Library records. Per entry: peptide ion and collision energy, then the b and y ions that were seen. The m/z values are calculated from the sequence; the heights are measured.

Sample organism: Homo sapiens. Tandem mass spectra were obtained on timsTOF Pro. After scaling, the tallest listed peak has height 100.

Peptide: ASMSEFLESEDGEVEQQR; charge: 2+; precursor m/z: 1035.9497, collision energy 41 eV
431.2361; 29% = y3 / 560.2787; 69% = y4 / 653.2599; 91% = b6 /
659.3471; 100% = y5 / 895.3866; 36% = b8 / 1176.5127; 28% = y10 /
1305.5553; 90% = y11

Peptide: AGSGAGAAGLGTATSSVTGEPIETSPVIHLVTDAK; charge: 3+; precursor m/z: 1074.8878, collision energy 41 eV
273.1194; 100% = b4 / 344.1565; 50% = b5 / 434.2245; 40% = y4 /
472.2150; 31% = b7 / 533.2930; 25% = y5 / 543.2521; 43% = b8 /
600.2736; 43% = b9 / 705.3854; 78% = y13^2+ / 713.3577; 60% = b10 /
770.3792; 41% = b11 / 810.4538; 46% = y15^2+ / 871.4268; 39% = b12 /
903.4858; 45% = y17^2+ / 954.0096; 67% = y18^2+ / 1003.5439; 77% = y19^2+ /
1043.5116; 27% = b14 / 1227.1421; 59% = y24^2+ / 1255.6528; 62% = y25^2+ /
1280.7208; 31% = y12 / 1440.2534; 64% = y30^2+

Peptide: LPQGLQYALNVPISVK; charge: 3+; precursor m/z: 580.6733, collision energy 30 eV
333.2133; 25% = y3 / 396.2242; 53% = b4 / 509.3082; 61% = b5 /
543.3501; 44% = y5 / 637.3668; 94% = b6 / 642.4185; 10% = y6 /
756.4614; 47% = y7 / 800.4301; 50% = b7 / 869.5455; 42% = y8 /
871.4672; 100% = b8 / 940.5826; 34% = y9 / 984.5513; 37% = b9

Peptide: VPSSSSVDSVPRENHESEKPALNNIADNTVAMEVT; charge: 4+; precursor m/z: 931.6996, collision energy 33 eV
348.1765; 42% = y3 / 371.1925; 45% = b4 / 479.2170; 100% = y4 /
759.3519; 80% = b8 / 854.4003; 83% = b16^2+ / 945.4524; 37% = b10 /
1026.4851; 8% = b19^2+ / 1263.5925; 16% = y23^2+

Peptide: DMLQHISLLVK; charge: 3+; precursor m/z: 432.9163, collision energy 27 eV
246.1812; 39% = y2 / 359.2653; 47% = y3 / 405.2658; 100% = y7^2+ /
472.3493; 61% = y4 / 488.2173; 36% = b4 / 559.3813; 6% = y5 /
625.2762; 43% = b5 / 672.4655; 44% = y6 / 809.5244; 65% = y7 /
937.5829; 26% = y8